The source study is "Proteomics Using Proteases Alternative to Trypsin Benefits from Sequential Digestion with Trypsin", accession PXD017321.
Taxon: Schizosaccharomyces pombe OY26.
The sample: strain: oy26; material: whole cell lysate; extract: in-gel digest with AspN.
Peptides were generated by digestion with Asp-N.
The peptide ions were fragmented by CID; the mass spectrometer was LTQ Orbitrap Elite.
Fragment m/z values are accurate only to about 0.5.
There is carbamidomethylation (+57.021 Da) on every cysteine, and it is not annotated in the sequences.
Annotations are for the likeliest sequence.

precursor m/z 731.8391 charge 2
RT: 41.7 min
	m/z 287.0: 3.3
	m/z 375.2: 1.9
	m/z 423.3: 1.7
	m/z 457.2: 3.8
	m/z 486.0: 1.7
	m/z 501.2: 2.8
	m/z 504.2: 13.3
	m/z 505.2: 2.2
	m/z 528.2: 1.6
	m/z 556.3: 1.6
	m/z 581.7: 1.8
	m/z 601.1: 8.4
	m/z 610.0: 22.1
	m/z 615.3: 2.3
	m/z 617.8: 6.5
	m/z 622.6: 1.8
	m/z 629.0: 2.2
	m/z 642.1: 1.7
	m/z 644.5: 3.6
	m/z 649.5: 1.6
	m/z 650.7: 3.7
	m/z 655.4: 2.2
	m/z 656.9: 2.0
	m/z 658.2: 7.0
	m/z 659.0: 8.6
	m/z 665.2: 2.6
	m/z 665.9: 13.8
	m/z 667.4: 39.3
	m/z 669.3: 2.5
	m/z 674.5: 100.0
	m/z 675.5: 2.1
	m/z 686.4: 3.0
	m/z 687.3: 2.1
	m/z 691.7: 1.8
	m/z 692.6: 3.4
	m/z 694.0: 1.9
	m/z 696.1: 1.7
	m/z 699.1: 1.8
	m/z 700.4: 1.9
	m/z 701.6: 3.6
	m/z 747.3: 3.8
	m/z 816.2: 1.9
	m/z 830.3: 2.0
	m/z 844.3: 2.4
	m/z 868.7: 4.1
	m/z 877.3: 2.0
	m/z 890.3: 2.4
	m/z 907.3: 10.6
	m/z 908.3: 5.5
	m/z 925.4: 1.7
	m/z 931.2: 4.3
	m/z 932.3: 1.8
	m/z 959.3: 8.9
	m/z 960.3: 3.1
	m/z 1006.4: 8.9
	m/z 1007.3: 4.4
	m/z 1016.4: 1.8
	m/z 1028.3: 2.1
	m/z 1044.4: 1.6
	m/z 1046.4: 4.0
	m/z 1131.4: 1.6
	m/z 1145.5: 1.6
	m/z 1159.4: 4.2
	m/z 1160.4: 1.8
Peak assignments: y2-NH3 = 287.0, b4 = 457.2, y4 = 504.2, y4 iso1 = 505.2, y5-H2O = 615.3, y11^2+ = 674.5, y6 = 747.3, b7 = 830.3, y7-NH3 = 890.3, y7 = 907.3, y7 iso1 = 908.3, b8 = 959.3, b8 iso1 = 960.3, y8 = 1006.4, y8 iso1 = 1007.3, b9-H2O = 1028.3, b9 = 1046.4, b10 = 1159.4, b10 iso1 = 1160.4
Peptide: DNARVCNESLRE (prob. 99%)
PTMs: only the fixed ones
Precursor mass error: +0.4 ppm
Share of listed intensity explained: 49%
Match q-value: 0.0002
Source protein: ATP-dependent 6-phosphofructokinase (pfk1, O42938)
Protein positions: 46-57
Species: Schizosaccharomyces pombe
Precursor neutral mass: 1461.664 Da
Residues whose order the peaks leave open: N2-R4, R11-E12